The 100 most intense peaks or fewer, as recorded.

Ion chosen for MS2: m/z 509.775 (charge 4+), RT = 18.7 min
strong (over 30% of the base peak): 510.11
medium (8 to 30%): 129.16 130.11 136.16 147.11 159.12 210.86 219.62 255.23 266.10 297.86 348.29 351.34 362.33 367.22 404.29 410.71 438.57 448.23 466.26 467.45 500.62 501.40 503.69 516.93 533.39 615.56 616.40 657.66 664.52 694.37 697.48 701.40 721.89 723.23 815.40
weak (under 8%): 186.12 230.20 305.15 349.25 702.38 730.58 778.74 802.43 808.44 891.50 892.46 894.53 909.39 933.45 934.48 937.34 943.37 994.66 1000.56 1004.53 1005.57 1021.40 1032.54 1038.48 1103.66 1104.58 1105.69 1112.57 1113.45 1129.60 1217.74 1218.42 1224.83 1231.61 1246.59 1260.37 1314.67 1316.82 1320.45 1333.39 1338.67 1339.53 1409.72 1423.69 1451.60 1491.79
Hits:
- GGREHGEPLVITKIEEGSK (confident, 99%)
Intensity explained: 30%
Backbone bonds with an ion: 11 of 18
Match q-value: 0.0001
Precursor neutral mass: 2035.071 Da
Order taken from the database: G1-R3, E4-H5, K13-E15, E16-S18
Marked peaks: y1 (147.11), y4++ (210.86), y8 (891.50), y9 (1004.53), y10 (1103.66), y12++ (657.66), y13++ (721.89), y14+++ (500.62), b3++ (136.16), b6++ (297.86), b7 (723.23), b7++ (362.33), b8++ (410.71), b9 (933.45), b10 (1032.54), b10++ (516.93), b12 (1246.59), y1-H2O (129.16), b8-H2O (802.43), y8 isotope (892.46), y9 isotope (1005.57)

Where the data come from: This one is from Mus musculus. Conditions of this sample: strain: TX1072 female embryonic stem cell line or derived clone; material: embryonic stem cell nuclear extract; extract: anti-FLAG immunoprecipitation, on-bead digest. Protease used: trypsin. Instrument and fragmentation method: Orbitrap Fusion, HCD. Fragment masses are of low resolution, good to about 0.5 m/z.